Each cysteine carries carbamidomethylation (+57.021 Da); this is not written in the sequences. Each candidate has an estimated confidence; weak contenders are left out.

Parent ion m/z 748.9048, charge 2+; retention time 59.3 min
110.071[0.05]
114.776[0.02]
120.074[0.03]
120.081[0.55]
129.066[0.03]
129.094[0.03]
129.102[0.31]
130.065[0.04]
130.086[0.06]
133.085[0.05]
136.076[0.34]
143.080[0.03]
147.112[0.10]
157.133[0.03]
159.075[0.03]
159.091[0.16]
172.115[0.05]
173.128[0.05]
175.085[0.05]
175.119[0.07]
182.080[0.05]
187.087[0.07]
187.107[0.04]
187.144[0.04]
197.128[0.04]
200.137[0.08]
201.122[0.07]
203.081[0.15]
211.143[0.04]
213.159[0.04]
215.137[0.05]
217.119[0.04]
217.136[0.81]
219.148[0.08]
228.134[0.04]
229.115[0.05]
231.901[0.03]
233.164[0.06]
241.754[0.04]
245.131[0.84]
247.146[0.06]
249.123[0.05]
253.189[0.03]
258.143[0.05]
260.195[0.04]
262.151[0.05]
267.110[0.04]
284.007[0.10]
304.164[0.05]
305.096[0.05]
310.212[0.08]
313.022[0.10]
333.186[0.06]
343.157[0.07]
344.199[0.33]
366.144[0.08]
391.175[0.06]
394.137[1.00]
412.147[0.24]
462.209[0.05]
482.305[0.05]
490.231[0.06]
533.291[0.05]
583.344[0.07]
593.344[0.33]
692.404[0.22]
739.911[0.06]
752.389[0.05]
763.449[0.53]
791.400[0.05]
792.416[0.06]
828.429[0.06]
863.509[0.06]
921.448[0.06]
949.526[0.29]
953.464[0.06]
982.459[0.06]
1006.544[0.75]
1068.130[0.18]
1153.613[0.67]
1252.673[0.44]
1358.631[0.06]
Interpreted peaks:
- 175.119: y1 +R
- 262.151: y2 +S
- 333.186: y3 +A
- 593.344: y5 +FL
- 692.404: y6 +V
- 763.449: y7 +A
- 949.526: y8 +W
- 1006.544: y9 +G
- 1153.613: y10 +F
- 1252.673: y11 +V
- 245.131: b2 +MI
- 344.199: b3 +V
- 217.136: a2
- 739.911: precursor-H2O++
- 159.075: internal AS
- 213.159: internal IV
- 219.148: internal VF-CO
- 247.146: internal VF
- 304.164: internal VFG
- 391.175: internal FGW
- 462.209: internal FGWA
- 120.081: immonium F
- 159.091: immonium W
Sequence: MIVFGWAVFLASR, 0.99
Modified residues: none
Formula: C73H109N17O15S
Intensity explained: 57%
Cleavages seen: 10 of 12
Source protein: RING finger and SPRY domain-containing protein 1 (RSPRY1, Q96DX4)
Protein's organism: Homo sapiens
Stretches of unproven order: M1-I2, F9-L10

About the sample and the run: Organism: Homo sapiens. Cleavage enzyme: trypsin. For these spectra the fragmentation method was HCD.